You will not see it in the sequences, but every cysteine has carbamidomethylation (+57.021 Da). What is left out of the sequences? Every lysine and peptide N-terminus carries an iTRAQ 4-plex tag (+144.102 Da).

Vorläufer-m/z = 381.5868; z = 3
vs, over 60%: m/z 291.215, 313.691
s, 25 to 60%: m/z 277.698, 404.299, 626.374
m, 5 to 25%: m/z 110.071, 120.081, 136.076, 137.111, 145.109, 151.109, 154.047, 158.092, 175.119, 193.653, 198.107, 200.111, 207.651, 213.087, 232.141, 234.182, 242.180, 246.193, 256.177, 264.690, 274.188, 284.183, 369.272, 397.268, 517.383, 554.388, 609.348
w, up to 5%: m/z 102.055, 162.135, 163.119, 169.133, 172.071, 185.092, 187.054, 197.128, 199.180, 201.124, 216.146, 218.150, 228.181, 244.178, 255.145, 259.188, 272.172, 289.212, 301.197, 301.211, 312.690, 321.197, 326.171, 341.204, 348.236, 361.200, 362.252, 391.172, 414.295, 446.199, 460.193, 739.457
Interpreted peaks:
  291.215 y1
  404.299 y2
  517.383 y3
  301.211 b1
  151.109 b1^2
  414.295 b2
  207.651 b2^2
  256.177 b3^2
  626.374 b4
  313.691 b4^2
  739.457 b5
  274.188 y1-17
  397.268 b2-17
  609.348 b4-17
  185.092 internal PD-28
  213.087 internal PD
  326.171 internal LPD
  145.109 whole tag
Rank 1: RLPDLIK (prob. 99%)
Modifications: only the fixed ones; Precursor mass error: -3.6 ppm; Explained intensity: 52%; Bond coverage: 6 of 6; Protein: Glutamine--fructose-6-phosphate aminotransferase [isomerizing] 1 (Gfpt1, P47856); Neutral mass: 1141.739 Da; Residues whose order the peaks leave open: none

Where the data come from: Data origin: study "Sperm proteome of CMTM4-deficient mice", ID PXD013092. The sample originates from Mus musculus. Sample details: material: sperm; itraq mix: Cmtm4 knockout and wild type. Peptides were produced with trypsin as the protease. The mass spectrometer was Q Exactive.